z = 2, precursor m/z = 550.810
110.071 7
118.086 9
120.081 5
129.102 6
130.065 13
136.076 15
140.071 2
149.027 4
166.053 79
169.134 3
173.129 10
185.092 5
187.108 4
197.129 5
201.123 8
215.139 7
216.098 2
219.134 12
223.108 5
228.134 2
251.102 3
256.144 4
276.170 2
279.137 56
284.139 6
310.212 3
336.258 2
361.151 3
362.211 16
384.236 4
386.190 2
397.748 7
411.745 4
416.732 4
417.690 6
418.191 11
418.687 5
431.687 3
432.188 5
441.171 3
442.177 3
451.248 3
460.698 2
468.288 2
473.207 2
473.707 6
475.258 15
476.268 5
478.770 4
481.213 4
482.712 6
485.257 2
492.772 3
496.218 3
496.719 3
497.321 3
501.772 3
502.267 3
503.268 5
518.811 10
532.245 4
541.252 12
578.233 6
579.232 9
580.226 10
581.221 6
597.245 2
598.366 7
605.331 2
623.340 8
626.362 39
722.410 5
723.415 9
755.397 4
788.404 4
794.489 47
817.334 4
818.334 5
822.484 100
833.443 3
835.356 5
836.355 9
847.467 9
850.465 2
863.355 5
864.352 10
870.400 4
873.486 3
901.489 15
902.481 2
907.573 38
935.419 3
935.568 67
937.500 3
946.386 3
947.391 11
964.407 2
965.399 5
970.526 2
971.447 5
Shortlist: {"VQRLEPVIM(ox)": "99%"}
Modifications: oxidation on M9
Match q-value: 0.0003
Residues the ladder does not order: V1-Q2
Assignments:
* 822.484 = b7
* 166.053 = y1
* 935.568 = b8
* 279.137 = y2
* 794.489 = a7
* 626.362 = b5
* 907.573 = a8
* 362.211 = b6^2
* 475.258 = y4
* 518.811 = prec-CH4SO^2
* 723.415 = b6
* 215.139 = y2-CH4SO
* 598.366 = a5
* 197.129 = internal-PV
* 411.745 = b7^2
* 384.236 = b3
* 169.134 = internal-PV-CO
* 497.321 = b4
* 873.486 = y7
* 310.212 = internal-PVI
* 468.288 = b8^2
* 228.134 = b2

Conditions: Species sampled: Homo sapiens. No protease was used to prepare these peptides. Fragmentation: HCD; instrument: Orbitrap Fusion Lumos.